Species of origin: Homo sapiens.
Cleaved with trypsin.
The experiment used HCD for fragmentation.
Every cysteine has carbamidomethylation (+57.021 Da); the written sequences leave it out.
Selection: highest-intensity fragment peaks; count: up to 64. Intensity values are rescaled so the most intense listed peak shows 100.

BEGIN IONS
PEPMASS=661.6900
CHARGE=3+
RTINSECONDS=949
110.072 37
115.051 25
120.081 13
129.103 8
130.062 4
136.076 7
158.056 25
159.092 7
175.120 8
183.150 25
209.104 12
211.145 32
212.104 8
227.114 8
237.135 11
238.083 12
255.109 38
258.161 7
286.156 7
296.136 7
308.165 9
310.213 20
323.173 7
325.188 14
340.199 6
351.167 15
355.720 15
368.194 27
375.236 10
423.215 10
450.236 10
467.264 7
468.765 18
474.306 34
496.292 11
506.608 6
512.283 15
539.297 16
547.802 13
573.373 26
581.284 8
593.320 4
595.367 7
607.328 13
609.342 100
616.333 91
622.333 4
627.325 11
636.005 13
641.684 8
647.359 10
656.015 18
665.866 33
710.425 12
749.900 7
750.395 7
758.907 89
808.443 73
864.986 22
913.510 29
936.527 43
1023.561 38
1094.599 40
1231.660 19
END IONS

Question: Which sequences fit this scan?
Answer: (+43.01)-NPLVWVHASPEHVVVTR - very high

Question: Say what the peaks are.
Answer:
y1: 175.120
y3: 375.236
y4: 474.306
y5: 573.373
y6: 710.425
y6^2+: 355.720
y8: 936.527
y8^2+: 468.765
y9: 1023.561
y9^2+: 512.283
y10: 1094.599
y10^2+: 547.802
y11: 1231.660
y11^2+: 616.333
y12^2+: 665.866
y13^2+: 758.907
y14^2+: 808.443
y14^3+: 539.297
y15^2+: 864.986
y16^2+: 913.510
y16^3+: 609.342
b1: 158.056
b2: 255.109
b3: 368.194
b4: 467.264
y11-H2O^2+: 607.328
y13-H2O^2+: 749.900
y13-NH3^2+: 750.395
b2-NH3: 238.083
b3-NH3: 351.167
b4-NH3: 450.236
a1: 130.062
a2: 227.114
a3: 340.199
prec-NH3^3+: 656.015
internal PL-CO: 183.150
internal HA: 209.104
internal PL: 211.145
internal VH: 237.135
internal VW-CO: 258.161
internal VW: 286.156
internal HAS: 296.136
internal PLV: 310.213
internal WVH: 423.215
internal PLVW: 496.292
internal PLVWV: 595.367
immonium H: 110.072
immonium W: 159.092